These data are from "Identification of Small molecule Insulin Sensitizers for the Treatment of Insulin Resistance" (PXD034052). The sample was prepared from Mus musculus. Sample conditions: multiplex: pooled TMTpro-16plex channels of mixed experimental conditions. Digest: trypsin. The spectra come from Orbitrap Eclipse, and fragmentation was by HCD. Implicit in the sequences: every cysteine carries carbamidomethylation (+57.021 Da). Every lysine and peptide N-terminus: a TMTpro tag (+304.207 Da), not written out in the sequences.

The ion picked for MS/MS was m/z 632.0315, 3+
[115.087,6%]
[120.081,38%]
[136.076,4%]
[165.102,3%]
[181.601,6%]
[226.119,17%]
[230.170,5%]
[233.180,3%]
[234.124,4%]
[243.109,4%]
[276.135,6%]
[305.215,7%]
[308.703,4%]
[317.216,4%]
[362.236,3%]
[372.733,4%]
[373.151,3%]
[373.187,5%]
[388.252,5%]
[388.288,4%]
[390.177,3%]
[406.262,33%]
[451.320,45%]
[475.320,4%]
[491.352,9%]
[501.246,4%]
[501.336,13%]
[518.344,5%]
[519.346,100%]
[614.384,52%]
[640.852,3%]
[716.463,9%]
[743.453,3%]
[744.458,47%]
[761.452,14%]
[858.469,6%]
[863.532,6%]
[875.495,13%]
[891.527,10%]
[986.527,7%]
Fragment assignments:
Imm-F 120.081
Imm-Y 136.076
int. PQ 226.119
int. QN 243.109
int. QF 276.135
whole tag 305.215
int. PQF 373.187
int. FQN 390.177
b1 406.262
y1 451.320
a2 491.352
int. PQFQ 501.246
b2-H2O 501.336
b2 519.346
y2 614.384
a4 716.463
b4 744.458
y3 761.452
y4-NH3 858.469
a5 863.532
y4 875.495
b5 891.527
y5-NH3 986.527
Best match: TIPQFQNFYK
Conf.: confident, 99%
Lower-ranked matches: none
Formula: C78[13C]14H138N16[15N]4O22
Error: +4.3 ppm
Cleavages seen: 8 of 9
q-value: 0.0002
Measured neutral mass: 1893.073 Da
Order taken from the database: P3-Q4